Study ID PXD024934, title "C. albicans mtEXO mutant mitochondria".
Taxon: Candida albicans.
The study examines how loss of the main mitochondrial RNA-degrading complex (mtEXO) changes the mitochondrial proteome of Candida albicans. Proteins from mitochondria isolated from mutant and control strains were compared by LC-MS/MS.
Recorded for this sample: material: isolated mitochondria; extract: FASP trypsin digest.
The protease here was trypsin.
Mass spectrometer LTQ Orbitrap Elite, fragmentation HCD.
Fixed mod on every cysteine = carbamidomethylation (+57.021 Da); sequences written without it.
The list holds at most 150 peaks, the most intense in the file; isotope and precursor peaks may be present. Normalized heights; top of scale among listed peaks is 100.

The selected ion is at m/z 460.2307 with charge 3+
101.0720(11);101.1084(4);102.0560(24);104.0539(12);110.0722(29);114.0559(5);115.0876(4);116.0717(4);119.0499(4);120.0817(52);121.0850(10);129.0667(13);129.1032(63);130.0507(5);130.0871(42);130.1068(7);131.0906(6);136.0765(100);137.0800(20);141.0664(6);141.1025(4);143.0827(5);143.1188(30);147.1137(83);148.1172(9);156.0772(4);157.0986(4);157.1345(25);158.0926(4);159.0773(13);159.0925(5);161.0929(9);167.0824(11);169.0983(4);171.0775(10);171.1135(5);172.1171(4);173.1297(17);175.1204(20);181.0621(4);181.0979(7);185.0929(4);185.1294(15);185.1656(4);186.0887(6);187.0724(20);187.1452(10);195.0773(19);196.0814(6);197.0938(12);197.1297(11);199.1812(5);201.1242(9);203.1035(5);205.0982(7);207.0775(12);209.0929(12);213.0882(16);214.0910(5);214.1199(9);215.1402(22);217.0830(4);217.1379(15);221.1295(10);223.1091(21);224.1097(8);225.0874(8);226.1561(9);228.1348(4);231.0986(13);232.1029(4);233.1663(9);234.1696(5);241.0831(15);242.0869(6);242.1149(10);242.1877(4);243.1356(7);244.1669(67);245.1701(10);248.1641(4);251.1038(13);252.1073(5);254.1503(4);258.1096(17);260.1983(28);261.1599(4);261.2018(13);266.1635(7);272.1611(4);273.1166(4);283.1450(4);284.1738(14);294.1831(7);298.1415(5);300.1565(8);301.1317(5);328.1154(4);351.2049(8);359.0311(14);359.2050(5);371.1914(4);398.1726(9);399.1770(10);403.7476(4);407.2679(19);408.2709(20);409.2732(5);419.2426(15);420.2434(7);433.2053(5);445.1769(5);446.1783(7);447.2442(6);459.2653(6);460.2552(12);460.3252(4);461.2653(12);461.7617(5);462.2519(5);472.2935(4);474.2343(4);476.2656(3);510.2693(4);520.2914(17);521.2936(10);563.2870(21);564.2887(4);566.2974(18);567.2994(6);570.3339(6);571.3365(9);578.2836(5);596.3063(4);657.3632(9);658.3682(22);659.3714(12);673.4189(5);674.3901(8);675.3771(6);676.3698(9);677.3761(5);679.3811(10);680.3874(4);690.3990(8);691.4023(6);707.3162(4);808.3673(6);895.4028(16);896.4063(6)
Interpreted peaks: 147.11 [y1+] | 284.17 [y2+] | 578.28 [y4+] | 707.32 [y5+] | 808.37 [y6+] | 895.40 [y7+] | 185.13 [b2+] | 300.16 [b3+] | 371.19 [b4+] | 129.10 [y1-H2O+] | 130.09 [y1-NH3+] | 266.16 [y2-H2O+] | 157.13 [a2+] | 272.16 [a3+] | 258.11 [int. ADA] | 101.11 [imm(K)] | 102.06 [imm(E)] | 104.05 [imm(M)] | 110.07 [imm(H)] | 136.08 [imm(Y)] | 130.11 [y1-H2O+ 13C] | 131.09 [y1-NH3+ 13C] | 137.08 [imm(Y) 13C] | 148.12 [y1+ 13C] | 896.41 [y7+ 13C]
Likeliest peptide: LADALSTEMYHK, probability 99%
Modified residues: none
Elemental formula: C60H95N15O20S
Explained intensity: 31%
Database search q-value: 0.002
Organism: Candida albicans
Precursor neutral mass: 1377.670 Da